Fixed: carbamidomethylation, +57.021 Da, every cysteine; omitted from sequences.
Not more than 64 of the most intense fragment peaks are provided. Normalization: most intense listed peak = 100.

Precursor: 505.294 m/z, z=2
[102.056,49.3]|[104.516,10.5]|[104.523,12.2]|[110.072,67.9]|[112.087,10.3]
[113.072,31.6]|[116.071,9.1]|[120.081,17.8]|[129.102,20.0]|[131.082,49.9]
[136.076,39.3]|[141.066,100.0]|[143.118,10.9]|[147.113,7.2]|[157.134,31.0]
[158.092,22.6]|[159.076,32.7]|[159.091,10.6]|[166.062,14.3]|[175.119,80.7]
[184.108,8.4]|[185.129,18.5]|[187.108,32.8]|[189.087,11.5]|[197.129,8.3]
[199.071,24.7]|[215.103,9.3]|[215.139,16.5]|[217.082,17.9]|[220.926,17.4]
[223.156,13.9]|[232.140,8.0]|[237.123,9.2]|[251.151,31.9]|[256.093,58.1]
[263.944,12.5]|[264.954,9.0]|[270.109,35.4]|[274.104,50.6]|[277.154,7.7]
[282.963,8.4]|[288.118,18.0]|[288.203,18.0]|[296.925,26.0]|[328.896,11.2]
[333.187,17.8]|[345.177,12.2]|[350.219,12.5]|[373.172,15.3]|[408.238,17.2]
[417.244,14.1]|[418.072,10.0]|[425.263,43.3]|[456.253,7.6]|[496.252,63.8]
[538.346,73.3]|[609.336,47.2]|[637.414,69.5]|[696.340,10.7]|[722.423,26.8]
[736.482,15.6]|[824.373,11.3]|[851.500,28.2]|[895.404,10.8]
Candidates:
1) GTDVVLHLR | 99%
Modifications: none
Molecular formula: C44H76N14O13
Monoisotopic mass: 1008.5716 Da
Share of listed intensity explained: 55%
Bond coverage: 7 of 8
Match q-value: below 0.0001
Protein match: Chaperone protein HtpG (htpG, Q7WQ31)
Protein positions: 179-187
Peak labels:
* 110.072 = imm(H)
* 112.087 = imm(R-NH3)
* 131.082 = a2
* 141.066 = b2-H2O
* 158.092 = y1-NH3
* 159.076 = b2
* 175.119 = y1
* 187.108 = DV-CO internal
* 189.087 = TD-CO internal
* 199.071 = TD-H2O internal
* 215.103 = DV internal
* 217.082 = TD internal
* 223.156 = LH-CO internal
* 251.151 = LH internal
* 256.093 = b3-H2O
* 274.104 = b3
* 288.203 = y2
* 345.177 = a4
* 350.219 = VLH internal
* 373.172 = b4
* 408.238 = y3-NH3
* 425.263 = y3
* 538.346 = y4
* 637.414 = y5
* 736.482 = y6
Apparently also in the isolation window: ASELLYTGR [z=2] - y2 232.140, b3 288.118, y3 333.187, y4 496.252, y5 609.336, y6 722.423

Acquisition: Sample source (organism): Bordetella bronchiseptica. Experimental condition: material: cells; medium: Stainer-Scholte medium. For digestion, trypsin was used. Instrument = Q Exactive.